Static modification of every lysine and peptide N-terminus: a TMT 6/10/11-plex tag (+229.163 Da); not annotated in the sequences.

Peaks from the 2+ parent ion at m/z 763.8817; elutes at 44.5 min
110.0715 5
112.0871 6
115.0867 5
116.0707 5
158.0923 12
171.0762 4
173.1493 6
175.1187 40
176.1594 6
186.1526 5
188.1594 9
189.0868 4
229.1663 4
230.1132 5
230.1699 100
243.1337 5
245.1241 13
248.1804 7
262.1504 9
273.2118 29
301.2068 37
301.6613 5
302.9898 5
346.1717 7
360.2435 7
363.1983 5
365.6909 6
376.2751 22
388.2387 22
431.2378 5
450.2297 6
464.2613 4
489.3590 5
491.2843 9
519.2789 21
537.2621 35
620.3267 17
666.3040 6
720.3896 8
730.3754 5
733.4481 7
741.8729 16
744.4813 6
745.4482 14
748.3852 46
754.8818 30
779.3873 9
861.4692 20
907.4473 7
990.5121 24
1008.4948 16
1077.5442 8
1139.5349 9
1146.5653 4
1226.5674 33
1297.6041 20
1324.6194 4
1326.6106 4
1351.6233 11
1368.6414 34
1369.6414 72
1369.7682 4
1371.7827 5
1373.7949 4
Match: ASMTQLESSTSR, almost certain
Modified residues: only the fixed ones
Elemental formula: C58[13C]4H108N17[15N]O24S
Explained intensity: 67%
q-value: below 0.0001
Protein match: Titin (TTN, A0A5F5PKC5)
Position in protein: 34242-34253
Measured neutral mass: 1525.749 Da
Order not shown by the fragments: none
Assigned peaks:
| m/z | ion |
|---|---|
| 112.0871 | immonium R-NH3 |
| 158.0923 | y1-NH3 |
| 171.0762 | int ST-H2O |
| 175.1187 | y1 |
| 189.0868 | int ST |
| 230.1132 | int TQ |
| 230.1699 | intact tag |
| 243.1337 | int LE |
| 245.1241 | y2-NH3 |
| 262.1504 | y2 |
| 273.2118 | a1 |
| 301.2068 | b1 |
| 346.1717 | y3-NH3 |
| 360.2435 | a2 |
| 363.1983 | y3 |
| 388.2387 | b2 |
| 450.2297 | y4 |
| 491.2843 | a3 |
| 519.2789 | b3 |
| 537.2621 | y5 |
| 620.3267 | b4 |
| 666.3040 | y6 |
| 720.3896 | a5 |
| 730.3754 | b5-H2O |
| 748.3852 | b5 |
| 754.8818 | p-H2O²⁺ |
| 779.3873 | y7 |
| 861.4692 | b6 |
| 907.4473 | y8 |
| 990.5121 | b7 |
| 1008.4948 | y9 |
| 1077.5442 | b8 |
| 1139.5349 | y10 |
| 1146.5653 | b9-H2O |
| 1226.5674 | y11 |

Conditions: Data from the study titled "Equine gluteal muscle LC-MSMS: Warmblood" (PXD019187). Biological source: Equus caballus. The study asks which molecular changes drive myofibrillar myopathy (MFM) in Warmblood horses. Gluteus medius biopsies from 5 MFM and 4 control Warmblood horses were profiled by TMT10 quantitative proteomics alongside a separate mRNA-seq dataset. Recorded for this sample: strain: Warmblood; material: gluteus medius muscle; mixed groups: myofibrillar myopathy and control horses in one TMT10 set; extract: RIPA buffer protein extract, tryptic peptides. Protease for the digest: trypsin. The instrument used was Q Exactive HF.